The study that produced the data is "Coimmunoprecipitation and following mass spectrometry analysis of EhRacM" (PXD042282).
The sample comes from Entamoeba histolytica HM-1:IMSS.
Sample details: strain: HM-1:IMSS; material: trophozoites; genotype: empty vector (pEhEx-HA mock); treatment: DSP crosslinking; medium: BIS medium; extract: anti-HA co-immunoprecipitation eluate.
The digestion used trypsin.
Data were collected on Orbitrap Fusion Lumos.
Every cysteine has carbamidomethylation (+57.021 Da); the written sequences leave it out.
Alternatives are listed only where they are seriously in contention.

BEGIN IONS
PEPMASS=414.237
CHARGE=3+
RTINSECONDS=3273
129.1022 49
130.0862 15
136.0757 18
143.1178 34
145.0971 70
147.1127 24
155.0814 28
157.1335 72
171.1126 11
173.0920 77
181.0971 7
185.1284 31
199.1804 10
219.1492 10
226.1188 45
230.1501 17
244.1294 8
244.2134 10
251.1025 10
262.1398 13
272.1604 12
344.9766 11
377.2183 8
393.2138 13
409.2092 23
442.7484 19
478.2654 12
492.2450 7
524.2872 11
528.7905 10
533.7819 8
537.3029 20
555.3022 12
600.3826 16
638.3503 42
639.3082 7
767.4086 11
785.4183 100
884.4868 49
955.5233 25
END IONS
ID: LATAVFTKFDK [high]
Modifications: none
Calculated monoisotopic mass: 1239.6863 Da
Explained intensity: 84%
Protein match: Grainin 1 (EHI_167300, C4MAF9)
Stretches of unproven order: L1-A2
Peak identities:
m/z 147.1127: y1+
m/z 262.1398: y2+
m/z 409.2092: y3+
m/z 537.3029: y4+
m/z 638.3503: y5+
m/z 785.4183: y6+
m/z 393.2138: y6++
m/z 884.4868: y7+
m/z 442.7484: y7++
m/z 955.5233: y8+
m/z 478.2654: y8++
m/z 528.7905: y9++
m/z 185.1284: b2+
m/z 129.1022: y1-H2O+
m/z 130.0862: y1-NH3+
m/z 244.1294: y2-H2O+
m/z 767.4086: y6-H2O+
m/z 555.3022: y10-H2O++
m/z 157.1335: a2+
m/z 143.1178: int AV-CO
m/z 145.0971: int AT-CO
m/z 155.0814: int AT-H2O
m/z 171.1126: int AV
m/z 173.0920: int AT
m/z 230.1501: int TK
m/z 272.1604: int TAV
m/z 377.2183: int FTK
m/z 492.2450: int TKFD
m/z 524.2872: int FTKF